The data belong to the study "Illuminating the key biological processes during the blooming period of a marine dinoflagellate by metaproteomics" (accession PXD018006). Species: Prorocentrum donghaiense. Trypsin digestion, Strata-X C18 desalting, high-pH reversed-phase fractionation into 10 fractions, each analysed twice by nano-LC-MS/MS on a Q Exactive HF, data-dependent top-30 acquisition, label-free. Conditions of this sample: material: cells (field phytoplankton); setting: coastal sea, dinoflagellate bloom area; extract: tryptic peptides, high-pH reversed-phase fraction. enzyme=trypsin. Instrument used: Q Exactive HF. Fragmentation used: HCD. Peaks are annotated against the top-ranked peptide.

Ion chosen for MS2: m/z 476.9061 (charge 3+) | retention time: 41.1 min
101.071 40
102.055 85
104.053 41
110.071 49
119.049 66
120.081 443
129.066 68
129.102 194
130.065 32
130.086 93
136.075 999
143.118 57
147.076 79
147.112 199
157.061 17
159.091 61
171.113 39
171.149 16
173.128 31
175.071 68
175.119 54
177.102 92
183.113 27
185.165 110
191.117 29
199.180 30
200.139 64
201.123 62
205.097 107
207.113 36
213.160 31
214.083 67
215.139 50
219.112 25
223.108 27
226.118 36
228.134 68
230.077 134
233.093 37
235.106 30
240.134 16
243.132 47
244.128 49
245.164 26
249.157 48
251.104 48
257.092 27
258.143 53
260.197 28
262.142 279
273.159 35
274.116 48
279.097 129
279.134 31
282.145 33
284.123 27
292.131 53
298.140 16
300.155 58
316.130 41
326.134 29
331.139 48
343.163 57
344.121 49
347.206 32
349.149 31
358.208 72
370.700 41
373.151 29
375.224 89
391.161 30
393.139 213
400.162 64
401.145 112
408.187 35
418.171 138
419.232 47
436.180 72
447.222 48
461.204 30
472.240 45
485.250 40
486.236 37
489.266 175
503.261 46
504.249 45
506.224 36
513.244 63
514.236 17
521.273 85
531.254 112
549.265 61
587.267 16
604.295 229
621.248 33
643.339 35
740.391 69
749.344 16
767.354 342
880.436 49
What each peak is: {"147.112": "y1 +K", "262.142": "y2 +D", "375.224": "y3 +I", "489.266": "y4 +N", "604.295": "y5 +D", "767.354": "y6 +Y", "880.436": "y7 +I", "175.071": "b2 +SS", "436.180": "b5 +GFG", "549.265": "b6 +L", "129.102": "y1-H2O", "130.086": "y1-NH3", "244.128": "y2-H2O", "472.240": "y4-NH3", "587.267": "y5-NH3", "749.344": "y6-H2O", "157.061": "b2-H2O", "214.083": "b3-H2O", "418.171": "b5-H2O", "531.254": "b6-H2O", "147.076": "a2", "408.187": "a5", "521.273": "a6", "143.118": "int GL-CO", "171.113": "int GL", "177.102": "int GF-CO", "200.139": "int NI-CO", "205.097": "int GF", "228.134": "int NI", "230.077": "int DN", "251.104": "int YD-CO", "274.116": "int SGF-H2O", "279.097": "int YD", "292.131": "int SGF", "343.163": "int DNI", "349.149": "int SGFG", "393.139": "int YDN", "506.224": "int IYDN", "120.081": "immonium F", "136.075": "immonium Y"}
Suggested sequence: SSGFGLIYDNIDK
Est. probability: 99%
Modifications: none; Elemental formula: C64H97N15O22; Calculated monoisotopic mass: 1427.6933 Da; Residues whose order the peaks leave open: G3-G5